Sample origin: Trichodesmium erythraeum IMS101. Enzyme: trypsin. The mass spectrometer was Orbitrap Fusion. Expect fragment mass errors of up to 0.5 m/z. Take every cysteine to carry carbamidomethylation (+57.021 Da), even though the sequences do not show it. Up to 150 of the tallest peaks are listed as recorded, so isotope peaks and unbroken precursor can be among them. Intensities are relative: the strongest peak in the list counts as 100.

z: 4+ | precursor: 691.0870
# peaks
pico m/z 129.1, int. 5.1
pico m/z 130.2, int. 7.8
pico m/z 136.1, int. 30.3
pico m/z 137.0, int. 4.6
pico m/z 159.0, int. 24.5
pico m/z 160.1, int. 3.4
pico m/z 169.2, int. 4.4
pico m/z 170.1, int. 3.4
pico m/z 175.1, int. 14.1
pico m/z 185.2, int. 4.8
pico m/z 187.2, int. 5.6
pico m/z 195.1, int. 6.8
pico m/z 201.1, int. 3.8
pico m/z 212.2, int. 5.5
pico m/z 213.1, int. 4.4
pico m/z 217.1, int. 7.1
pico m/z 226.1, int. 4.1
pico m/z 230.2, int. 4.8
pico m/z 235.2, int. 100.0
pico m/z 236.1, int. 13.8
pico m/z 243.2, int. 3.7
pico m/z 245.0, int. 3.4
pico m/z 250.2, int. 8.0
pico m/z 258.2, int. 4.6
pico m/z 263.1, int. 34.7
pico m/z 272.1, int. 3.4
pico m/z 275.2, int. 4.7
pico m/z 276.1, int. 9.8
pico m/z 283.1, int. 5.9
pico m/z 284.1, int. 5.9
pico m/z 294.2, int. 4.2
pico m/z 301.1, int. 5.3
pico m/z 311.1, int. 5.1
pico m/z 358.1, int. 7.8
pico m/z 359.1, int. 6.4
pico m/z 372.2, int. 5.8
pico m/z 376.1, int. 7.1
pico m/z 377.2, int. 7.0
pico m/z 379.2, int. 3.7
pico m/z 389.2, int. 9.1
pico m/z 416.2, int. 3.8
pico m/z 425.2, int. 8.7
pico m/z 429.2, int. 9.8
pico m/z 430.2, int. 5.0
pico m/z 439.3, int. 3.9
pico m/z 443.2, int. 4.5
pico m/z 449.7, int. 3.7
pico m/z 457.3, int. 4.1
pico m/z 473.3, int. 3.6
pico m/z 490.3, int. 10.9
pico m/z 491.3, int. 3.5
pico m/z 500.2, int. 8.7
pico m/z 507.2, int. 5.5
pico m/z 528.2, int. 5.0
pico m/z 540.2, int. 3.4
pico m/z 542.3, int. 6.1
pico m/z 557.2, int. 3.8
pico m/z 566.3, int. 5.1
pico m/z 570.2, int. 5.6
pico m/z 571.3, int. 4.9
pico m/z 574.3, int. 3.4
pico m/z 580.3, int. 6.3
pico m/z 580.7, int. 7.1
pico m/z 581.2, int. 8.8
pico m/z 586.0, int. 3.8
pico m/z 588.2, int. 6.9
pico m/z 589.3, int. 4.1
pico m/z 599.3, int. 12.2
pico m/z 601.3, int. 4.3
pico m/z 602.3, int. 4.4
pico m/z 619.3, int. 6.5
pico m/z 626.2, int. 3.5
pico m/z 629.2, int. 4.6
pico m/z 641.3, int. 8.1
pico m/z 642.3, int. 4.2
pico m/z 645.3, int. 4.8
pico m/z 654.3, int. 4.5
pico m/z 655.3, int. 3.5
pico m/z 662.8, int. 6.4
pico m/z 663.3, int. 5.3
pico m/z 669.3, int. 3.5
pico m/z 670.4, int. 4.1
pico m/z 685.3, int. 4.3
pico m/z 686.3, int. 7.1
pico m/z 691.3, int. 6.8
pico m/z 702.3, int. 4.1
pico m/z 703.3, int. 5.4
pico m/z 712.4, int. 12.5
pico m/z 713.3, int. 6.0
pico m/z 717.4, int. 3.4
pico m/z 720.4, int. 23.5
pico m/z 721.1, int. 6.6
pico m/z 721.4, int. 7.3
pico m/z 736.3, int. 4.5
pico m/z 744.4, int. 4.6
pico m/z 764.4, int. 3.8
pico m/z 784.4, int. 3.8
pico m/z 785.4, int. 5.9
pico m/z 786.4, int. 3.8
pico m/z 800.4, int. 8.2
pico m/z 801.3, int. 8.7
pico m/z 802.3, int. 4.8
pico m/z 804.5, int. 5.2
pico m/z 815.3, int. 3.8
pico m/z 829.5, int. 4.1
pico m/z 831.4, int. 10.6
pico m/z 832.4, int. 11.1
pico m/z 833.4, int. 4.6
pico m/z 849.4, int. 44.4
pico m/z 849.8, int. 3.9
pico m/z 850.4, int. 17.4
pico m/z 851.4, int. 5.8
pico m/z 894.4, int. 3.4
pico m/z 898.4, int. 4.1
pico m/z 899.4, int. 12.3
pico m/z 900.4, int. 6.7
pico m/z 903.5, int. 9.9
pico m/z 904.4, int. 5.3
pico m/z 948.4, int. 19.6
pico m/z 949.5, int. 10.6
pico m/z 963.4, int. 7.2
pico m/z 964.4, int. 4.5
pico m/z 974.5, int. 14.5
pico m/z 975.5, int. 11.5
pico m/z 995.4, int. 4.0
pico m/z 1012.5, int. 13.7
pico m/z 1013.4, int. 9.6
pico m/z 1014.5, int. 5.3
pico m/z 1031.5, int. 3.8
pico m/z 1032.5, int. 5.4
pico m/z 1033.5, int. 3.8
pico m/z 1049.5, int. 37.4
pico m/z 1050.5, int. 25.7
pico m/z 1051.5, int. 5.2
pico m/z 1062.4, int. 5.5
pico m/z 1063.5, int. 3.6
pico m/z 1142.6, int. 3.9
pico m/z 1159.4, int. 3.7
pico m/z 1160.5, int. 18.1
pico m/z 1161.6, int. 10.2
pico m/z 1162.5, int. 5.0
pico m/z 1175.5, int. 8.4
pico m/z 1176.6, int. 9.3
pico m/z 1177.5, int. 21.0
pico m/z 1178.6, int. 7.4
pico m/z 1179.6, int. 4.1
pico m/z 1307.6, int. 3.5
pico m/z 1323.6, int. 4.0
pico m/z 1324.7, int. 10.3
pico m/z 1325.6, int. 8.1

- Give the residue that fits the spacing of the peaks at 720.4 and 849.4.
  The residue mass of glutamate (E) is 129.0, which matches the gap of 129.0.

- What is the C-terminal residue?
  It is lysine (K).

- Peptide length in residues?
  The peptide is 23 residues long.

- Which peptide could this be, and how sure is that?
  #1 DFLVGHYAAWNYFQTVETETNKK (0.99)

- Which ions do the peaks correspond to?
  275.2,y2
389.2,y3
490.3,y4
619.3,y5
720.4,y6
849.4,y7
425.2,y7(2+)
948.4,y8
1049.5,y9
1177.5,y10
1324.7,y11
662.8,y11(2+)
801.3,y13(2+)
894.4,y14(2+)
1323.6,y22(2+)
263.1,b2
376.1,b3
669.3,b6
832.4,b7
903.5,b8
974.5,b9
1160.5,b10
581.2,b10(2+)
601.3,y5-H2O
702.3,y6-H2O
831.4,y7-H2O
1031.5,y9-H2O
245.0,b2-H2O
358.1,b3-H2O
1012.5,b17-H2O(2+)
235.2,a2
641.3,a6
136.1,immonium Y
159.0,immonium W
491.3,y4 isotope
833.4,b7 isotope
904.4,b8 isotope
949.5,y8 isotope
975.5,b9 isotope
1050.5,y9 isotope
1161.6,b10 isotope
1178.6,y10 isotope
1325.6,y11 isotope